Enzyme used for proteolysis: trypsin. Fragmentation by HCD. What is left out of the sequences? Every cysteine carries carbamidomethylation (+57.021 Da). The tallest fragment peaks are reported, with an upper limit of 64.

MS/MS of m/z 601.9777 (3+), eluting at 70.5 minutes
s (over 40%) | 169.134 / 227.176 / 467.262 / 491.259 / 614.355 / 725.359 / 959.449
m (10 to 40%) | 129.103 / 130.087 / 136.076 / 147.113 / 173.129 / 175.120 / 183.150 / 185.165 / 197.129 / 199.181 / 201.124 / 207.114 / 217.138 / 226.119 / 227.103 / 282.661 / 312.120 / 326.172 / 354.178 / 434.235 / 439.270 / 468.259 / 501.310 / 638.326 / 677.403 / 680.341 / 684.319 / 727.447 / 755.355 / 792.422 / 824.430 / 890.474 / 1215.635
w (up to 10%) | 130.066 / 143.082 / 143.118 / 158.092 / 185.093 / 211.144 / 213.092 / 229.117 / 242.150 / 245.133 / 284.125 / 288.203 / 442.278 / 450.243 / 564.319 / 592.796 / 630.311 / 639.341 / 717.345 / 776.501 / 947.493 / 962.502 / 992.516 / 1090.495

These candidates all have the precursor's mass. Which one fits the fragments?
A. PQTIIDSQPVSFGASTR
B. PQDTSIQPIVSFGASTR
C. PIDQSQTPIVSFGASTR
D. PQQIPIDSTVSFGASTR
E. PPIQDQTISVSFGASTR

Candidate D. Ion matches (b and y): 7 for A, 7 for B, 8 for C, 12 for D and 6 for E.

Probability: 0.99
Marked peaks: 158.092 -> y1-NH3, 175.120 -> y1, 226.119 -> b2, 326.172 -> int PID, 354.178 -> b3, 434.235 -> y4, 439.270 -> a4, 467.262 -> b4, 491.259 -> y5, 564.319 -> b5, 638.326 -> y6, 677.403 -> b6, 725.359 -> y7, 792.422 -> b7, 824.430 -> y8, 962.502 -> b9-H2O